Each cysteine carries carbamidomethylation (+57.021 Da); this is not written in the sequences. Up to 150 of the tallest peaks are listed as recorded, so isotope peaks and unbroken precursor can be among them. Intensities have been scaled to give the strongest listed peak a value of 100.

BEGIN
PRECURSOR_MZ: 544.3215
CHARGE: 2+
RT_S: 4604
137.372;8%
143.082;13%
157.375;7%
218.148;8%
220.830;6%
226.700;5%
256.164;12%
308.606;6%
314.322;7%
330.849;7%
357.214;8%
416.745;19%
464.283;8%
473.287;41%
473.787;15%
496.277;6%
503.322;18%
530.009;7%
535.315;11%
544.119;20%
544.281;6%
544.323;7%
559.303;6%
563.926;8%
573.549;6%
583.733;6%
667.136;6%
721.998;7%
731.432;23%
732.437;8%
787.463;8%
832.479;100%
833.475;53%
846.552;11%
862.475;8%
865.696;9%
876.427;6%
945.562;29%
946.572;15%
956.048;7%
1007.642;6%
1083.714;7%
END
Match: AAITK(succ)TLAAK (prob. 0.90)
Matched intensity: 67%
Cleavages seen: 5 of 9
Protein: Elongation factor Tu, mitochondrial (TUF1, P02992)
Position in protein: 66-75
Peptide ends: one end was not made by the enzyme
Order not shown by the fragments: T6-A8, A9-K10
Labelled peaks: b2 143.082; y2 218.148; b3 256.164; b4 357.214; y7++ 416.745; y8-H2O++ 464.283; y8++ 473.287; y8++ iso1 473.787; y5 503.322; prec-H2O++ 535.315; prec++ 544.323; y6 731.432; y6 iso1 732.437; y7 832.479; y7 iso1 833.475; y8 945.562; y8 iso1 946.572

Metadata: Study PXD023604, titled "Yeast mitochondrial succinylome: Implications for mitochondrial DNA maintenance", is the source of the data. This one is from Saccharomyces cerevisiae. Conditions of this sample: material: mitochondria (mitoplasts); genotype: wild type; extract: anti-succinyllysine enrichment. Digestion: trypsin. Acquisition: HCD on LTQ Orbitrap Elite.